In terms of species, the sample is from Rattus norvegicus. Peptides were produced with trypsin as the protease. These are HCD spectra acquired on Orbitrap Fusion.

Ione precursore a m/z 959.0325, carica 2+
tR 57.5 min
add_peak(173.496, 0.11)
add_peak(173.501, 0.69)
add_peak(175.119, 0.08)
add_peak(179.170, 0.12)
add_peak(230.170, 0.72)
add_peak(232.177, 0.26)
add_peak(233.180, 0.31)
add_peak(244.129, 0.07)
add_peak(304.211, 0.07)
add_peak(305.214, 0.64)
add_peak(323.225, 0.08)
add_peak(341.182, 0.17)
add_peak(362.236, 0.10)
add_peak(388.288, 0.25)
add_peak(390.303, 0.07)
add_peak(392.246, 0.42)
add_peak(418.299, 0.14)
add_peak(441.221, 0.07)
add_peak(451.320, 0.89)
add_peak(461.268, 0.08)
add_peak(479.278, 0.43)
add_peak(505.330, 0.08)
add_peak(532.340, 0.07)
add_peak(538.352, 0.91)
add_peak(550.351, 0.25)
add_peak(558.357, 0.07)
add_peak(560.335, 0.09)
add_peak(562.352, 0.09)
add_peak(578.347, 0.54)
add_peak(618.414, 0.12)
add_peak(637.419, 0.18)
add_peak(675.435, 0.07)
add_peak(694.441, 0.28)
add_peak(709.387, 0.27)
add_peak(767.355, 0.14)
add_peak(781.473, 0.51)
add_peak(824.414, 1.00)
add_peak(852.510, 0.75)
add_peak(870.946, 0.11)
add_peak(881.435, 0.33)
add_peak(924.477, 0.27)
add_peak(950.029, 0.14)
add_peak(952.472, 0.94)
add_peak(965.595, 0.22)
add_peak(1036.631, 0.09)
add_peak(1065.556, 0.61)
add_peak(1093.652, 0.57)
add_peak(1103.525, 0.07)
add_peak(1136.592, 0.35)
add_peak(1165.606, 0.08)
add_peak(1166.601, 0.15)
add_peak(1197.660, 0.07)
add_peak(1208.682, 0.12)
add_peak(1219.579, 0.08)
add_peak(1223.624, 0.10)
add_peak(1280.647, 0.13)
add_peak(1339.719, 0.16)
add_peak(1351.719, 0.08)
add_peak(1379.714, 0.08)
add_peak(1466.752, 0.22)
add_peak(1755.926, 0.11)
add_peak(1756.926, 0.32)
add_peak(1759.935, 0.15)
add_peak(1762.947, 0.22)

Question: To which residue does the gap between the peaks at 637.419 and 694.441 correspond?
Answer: Gap of 57.022 observed, consistent with residue mass 57.021 for glycine (G).

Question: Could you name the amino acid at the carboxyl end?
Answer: Lysine (K)

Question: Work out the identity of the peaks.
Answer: 451.320 y1, 538.352 y2, 637.419 y3, 694.441 y4, 781.473 y5, 852.510 y6, 965.595 y7, 1036.631 y8, 1093.652 y9, 1208.682 y10, 1339.719 y11, 392.246 b1, 479.278 b2, 578.347 b3, 709.387 b4, 824.414 b5, 881.435 b6, 952.472 b7, 1065.556 b8, 1136.592 b9, 1223.624 b10, 1280.647 b11, 1379.714 b12, 1466.752 b13, 461.268 b2-H2O, 560.335 b3-H2O, 550.351 a3, 924.477 a7, 1351.719 a12, 950.029 parent-H2O++, 244.129 int. SGV, 305.214 tag ion

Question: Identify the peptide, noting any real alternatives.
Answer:
1) [TMTpro]-SSVMDGAIASGVSK[TMTpro], 0.99

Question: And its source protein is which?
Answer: WD repeat domain 20 (Wdr20, A0A8I6A891), residues 521 to 534 (shared; other genes: 1).

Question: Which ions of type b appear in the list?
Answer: b1, b2, b3, b4, b5, b6, b7, b8, b9, b10, b11, b12 and b13.

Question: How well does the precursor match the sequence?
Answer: The m/z calculates to 959.0340, so the error is -1.5 ppm.

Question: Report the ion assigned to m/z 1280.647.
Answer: The ion at m/z 1280.647 is b11, corresponding to the first 11 residues (SSVMDGAIASG), charge 1+.